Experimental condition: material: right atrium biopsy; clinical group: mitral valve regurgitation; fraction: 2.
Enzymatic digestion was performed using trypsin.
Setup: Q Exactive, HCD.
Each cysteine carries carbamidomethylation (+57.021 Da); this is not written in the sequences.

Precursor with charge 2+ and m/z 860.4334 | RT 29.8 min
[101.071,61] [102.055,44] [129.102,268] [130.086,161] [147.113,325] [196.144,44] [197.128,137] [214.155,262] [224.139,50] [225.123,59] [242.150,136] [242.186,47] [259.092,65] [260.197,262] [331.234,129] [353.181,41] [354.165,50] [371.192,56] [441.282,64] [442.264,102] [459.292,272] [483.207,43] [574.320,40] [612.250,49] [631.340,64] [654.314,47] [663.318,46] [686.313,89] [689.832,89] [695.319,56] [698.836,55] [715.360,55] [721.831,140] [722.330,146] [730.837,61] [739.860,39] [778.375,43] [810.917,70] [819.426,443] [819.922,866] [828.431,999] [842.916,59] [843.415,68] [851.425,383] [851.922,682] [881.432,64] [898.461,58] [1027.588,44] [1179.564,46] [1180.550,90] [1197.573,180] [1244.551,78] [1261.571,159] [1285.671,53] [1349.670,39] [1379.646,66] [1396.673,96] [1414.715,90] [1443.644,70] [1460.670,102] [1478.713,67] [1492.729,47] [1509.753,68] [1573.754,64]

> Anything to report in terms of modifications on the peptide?
Yes, the peptide has oxidation on M9.

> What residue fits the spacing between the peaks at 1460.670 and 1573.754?
The separation is 113.084, consistent with leucine or isoleucine (L/I) at residue mass 113.084.

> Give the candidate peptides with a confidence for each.
QLEEELRTM(+15.99)DQALK [firm, 99%]

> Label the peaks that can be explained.
828.431 = prec-CH4SO^2 | 851.922 = prec-NH3^2 | 851.425 = prec-H2O^2 | 147.113 = y1 | 459.292 = y4 | 129.102 = y1-H2O | 260.197 = y2 | 214.155 = a2 | 1197.573 = b10-CH4SO | 130.086 = y1-NH3 | 1261.571 = b10 | 722.330 = b12-NH3^2 | 721.831 = b12-H2O^2 | 242.150 = b2 | 331.234 = y3 | 442.264 = y4-NH3 | 1460.670 = b12 | 1396.673 = b12-CH4SO | 1414.715 = y12-CH4SO | 686.313 = b11-H2O^2 | 1244.551 = b10-NH3 | 1443.644 = b12-NH3 | 1509.753 = b13-CH4SO | 1478.713 = y12 | 259.092 = internal-EE | 881.432 = b7-NH3 | 1573.754 = b13 | 441.282 = y4-H2O | 101.071 = a1 | 730.837 = b12^2 | 225.123 = b2-NH3 | 898.461 = b7 | 371.192 = b3 | 695.319 = b11^2 | 1285.671 = y11-CH4SO | 224.139 = b2-H2O | 354.165 = b3-NH3 | 612.250 = b5-NH3 | 242.186 = y2-H2O | 1027.588 = y9-CH4SO | 102.055 = imm E | 778.375 = b13-H2O^2 | 483.207 = b4-NH3 | 353.181 = b3-H2O | 574.320 = y5 | 739.860 = y12^2 | 1349.670 = y11

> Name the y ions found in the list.
y1, y2, y3, y4, y5, y11 and y12.

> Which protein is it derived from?
Isoform 2 of Tropomyosin beta chain (TPM2, P07951-2), residues 192 to 205 (not unique: other genes encoding it, 1).

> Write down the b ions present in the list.
b2, b3, b7, b10, b11, b12 and b13.

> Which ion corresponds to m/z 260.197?
Ion: y2. m/z: 260.197. Corresponds to the last 2 residues (LK), charge 1+.